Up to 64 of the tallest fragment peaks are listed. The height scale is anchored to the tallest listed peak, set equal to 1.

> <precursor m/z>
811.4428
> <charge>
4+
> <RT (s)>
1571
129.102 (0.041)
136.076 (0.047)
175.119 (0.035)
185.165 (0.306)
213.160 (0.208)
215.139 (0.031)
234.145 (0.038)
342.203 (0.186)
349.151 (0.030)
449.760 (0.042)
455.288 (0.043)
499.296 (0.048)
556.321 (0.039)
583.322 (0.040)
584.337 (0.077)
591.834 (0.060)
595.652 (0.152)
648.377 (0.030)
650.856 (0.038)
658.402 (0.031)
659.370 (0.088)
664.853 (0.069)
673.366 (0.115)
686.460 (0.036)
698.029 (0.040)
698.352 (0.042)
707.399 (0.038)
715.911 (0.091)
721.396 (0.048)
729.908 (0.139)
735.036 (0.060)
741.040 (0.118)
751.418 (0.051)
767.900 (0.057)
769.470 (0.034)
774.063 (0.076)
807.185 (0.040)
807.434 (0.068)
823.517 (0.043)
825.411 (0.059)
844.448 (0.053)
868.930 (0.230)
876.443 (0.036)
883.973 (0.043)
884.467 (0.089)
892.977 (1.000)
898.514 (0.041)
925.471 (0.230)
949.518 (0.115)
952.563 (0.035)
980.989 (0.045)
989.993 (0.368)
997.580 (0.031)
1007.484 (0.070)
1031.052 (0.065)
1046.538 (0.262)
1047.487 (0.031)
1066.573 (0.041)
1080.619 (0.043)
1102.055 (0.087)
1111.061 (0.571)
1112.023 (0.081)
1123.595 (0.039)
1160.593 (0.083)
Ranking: {"VRLTNGKEVNAYIPGEGHNLQEHSIVLVR": "confident"}
Elemental formula: C142H232N44O43 | Monoisotopic mass: 3241.7320 Da | Explained intensity: 42% | Bond coverage: 14 of 28 | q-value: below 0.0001 | Residues whose order the peaks leave open: V1-K7, G15-E16, G17-L20, S24-V28
Annotation:
imm(Y): 136.076
y1: 175.119
internal-LT: 215.139
internal-NAY: 349.151
b8++: 449.760
b9++: 499.296
b10++: 556.321
b11-NH3++: 583.322
b11++: 591.834
y16+++: 595.652
b12-NH3++: 664.853
b12++: 673.366
y6: 686.460
b13-NH3++: 721.396
b13++: 729.908
y13++: 751.418
b7: 769.470
p-NH3++++: 807.185
y14-NH3++: 807.434
y7: 823.517
y15++: 844.448
y16-H2O++: 883.973
y16-NH3++: 884.467
y16++: 892.977
b8: 898.514
y17++: 949.518
y8: 952.563
b9: 997.580
y18++: 1031.052
y19++: 1066.573
y9: 1080.619
y20++: 1123.595
Further peaks fit a co-eluting peptide: IVEIELSDAEKAKMQESAAGVSK [z=3] - b2 213.160, y2 234.145, b3 342.203, b4 455.288, y9 876.443, y10 1007.484

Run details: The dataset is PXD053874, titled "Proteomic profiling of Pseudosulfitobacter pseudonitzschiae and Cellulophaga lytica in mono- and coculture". The study's record names Cellulophaga lytica and Pseudosulfitobacter pseudonitzschiae. Experimental condition: material: cells from agar colonies; medium: RMAR agar (1.2% agar). Enzyme used for proteolysis: trypsin. Data were collected with HCD fragmentation on Orbitrap Exploris 480.